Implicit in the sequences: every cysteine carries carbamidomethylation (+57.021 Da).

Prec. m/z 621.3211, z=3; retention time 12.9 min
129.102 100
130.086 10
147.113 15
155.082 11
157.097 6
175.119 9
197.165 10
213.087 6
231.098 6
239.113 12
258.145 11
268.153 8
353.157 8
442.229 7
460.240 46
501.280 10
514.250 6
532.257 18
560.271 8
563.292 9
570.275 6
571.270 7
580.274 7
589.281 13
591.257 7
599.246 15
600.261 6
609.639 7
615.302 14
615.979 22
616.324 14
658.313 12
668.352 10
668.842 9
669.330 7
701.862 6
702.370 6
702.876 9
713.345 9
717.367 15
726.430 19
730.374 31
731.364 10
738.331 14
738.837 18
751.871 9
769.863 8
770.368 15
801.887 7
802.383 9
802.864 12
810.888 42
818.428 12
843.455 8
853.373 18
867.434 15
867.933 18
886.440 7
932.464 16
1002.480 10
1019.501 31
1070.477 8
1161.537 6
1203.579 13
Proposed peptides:
* KIGSTENISNTKEPSEK (0.99)
Chemical formula: C77H132N22O31; Precursor error: -0.8 ppm; Matched intensity: 57%; Cleavages seen: 11 of 16; Protein's organism: Homo sapiens
Explained peaks: [(129.102, "y1-H2O"), (130.086, "y1-NH3"), (147.113, "y1"), (213.087, "internal TE-H2O"), (231.098, "internal TE"), (258.145, "y2-H2O"), (442.229, "y4-H2O"), (460.240, "y4"), (514.250, "b10-NH3++"), (571.270, "y5-H2O"), (589.281, "y5"), (615.302, "y11-NH3++"), (616.324, "b6"), (701.862, "b13++"), (702.370, "b13++ iso1"), (702.876, "b13++ iso2"), (713.345, "b7-NH3"), (717.367, "y6"), (730.374, "b7"), (801.887, "y15-H2O++"), (802.383, "y15-NH3++"), (810.888, "y15++"), (818.428, "y7"), (843.455, "b8"), (867.434, "y16++"), (867.933, "y16++ iso1"), (932.464, "y8"), (1002.480, "y9-NH3"), (1019.501, "y9")]

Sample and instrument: Biological source: Homo sapiens. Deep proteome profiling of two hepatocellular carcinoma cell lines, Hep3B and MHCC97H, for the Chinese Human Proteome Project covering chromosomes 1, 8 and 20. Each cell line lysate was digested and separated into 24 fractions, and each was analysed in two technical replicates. Recorded for this sample: run type: fraction series; strain: MHCC97H; material: cells; health: hepatocellular carcinoma; method: Q Exactive, data-dependent LC-MS/MS; fraction: fraction 19. The fragments were produced by HCD.